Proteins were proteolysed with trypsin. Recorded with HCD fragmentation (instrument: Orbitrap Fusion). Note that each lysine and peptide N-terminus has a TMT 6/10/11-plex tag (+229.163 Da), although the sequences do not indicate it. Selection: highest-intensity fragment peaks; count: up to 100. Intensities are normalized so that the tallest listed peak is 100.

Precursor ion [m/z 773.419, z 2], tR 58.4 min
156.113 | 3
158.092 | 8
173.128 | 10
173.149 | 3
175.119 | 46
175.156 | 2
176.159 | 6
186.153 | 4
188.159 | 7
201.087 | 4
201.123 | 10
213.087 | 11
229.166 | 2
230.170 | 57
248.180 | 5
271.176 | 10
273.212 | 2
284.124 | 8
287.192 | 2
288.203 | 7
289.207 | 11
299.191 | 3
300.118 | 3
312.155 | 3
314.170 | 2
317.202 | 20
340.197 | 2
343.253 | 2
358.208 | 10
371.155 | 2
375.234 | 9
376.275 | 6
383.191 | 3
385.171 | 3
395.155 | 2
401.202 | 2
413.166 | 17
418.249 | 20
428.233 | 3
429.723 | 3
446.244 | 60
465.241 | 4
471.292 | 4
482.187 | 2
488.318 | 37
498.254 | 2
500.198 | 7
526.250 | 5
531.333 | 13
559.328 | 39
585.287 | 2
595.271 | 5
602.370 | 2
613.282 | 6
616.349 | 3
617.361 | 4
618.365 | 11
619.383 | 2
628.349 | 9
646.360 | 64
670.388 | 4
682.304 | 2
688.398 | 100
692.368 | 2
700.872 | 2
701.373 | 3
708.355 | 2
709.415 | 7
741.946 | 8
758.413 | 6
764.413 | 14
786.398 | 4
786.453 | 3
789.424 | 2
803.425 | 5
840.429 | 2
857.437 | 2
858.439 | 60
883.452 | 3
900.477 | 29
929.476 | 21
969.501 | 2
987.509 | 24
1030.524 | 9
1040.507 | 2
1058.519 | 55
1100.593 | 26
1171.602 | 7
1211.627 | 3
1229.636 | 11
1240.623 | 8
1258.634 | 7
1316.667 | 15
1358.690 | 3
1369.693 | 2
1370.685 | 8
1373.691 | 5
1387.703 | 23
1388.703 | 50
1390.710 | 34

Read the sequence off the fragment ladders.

The precursor ion (m/z 773.419, charge 2+) has a neutral mass of 1544.823 Da.

y series | from C-terminus | start H2O + H+ (19.018):
y1 175.119: +156.101 = R
y2 288.203: +113.084 = L/I
y3 375.234: +87.031 = S
y4 488.318: +113.084 = L/I
y5 617.361: +129.043 = E
y6 688.398: +71.037 = A
y7 803.425: +115.027 = D
y8 900.477: +97.052 = P
y9 987.509: +87.032 = S
y10 1100.593: +113.084 = L/I
y11 1229.636: +129.043 = E
MH+ - last y ion: 316.19 = S with the terminal +229.16

b ladder, read from the N-terminal end, beginning with a proton (1.007):
b1 317.202: +316.195 = S with the terminal +229.16
b2 446.244: +129.042 = E
b3 559.328: +113.084 = L/I
b4 646.360: +87.032 = S
b6 858.439: +212.079 = a gap (could be D + P, in either order)
b7 929.476: +71.037 = A
b8 1058.519: +129.043 = E
b9 1171.602: +113.083 = L/I
b10 1258.634: +87.032 = S
From the end of the b ladder to the whole peptide (MH+, less water): 269.19 = a gap (could be L/I + R, in either order)

SELSPDAEISIR matches; calculated mass 1544.825 Da. The steps do not tell L from I, so the letters chosen there are not shown by the ladders.

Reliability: very strong
Annotation:
mz,ion
158.092,y1-NH3
173.128,int LS-CO
175.119,y1
201.087,int AE
201.123,int LS
213.087,int PD
230.170,whole tag
271.176,y2-NH3
284.124,int PDA
288.203,y2
289.207,a1
300.118,int SPD
314.170,int AEI
317.202,b1
358.208,y3-NH3
371.155,int SPDA
375.234,y3
401.202,int AEIS
413.166,int PDAE
418.249,a2
428.233,b2-H2O
446.244,b2
471.292,y4-NH3
488.318,y4
526.250,int PDAEI
531.333,a3
559.328,b3
613.282,int PDAEIS
617.361,y5
618.365,a4
628.349,b4-H2O
646.360,b4
670.388,y6-H2O
688.398,y6
764.413,precursor-H2O^2+
786.398,y7-NH3
803.425,y7
840.429,b6-H2O
858.439,b6
883.452,y8-NH3
900.477,y8
929.476,b7
969.501,y9-H2O
987.509,y9
1030.524,a8
1040.507,b8-H2O
1058.519,b8
1100.593,y10
1171.602,b9
1211.627,y11-H2O
1229.636,y11
1240.623,b10-H2O
1258.634,b10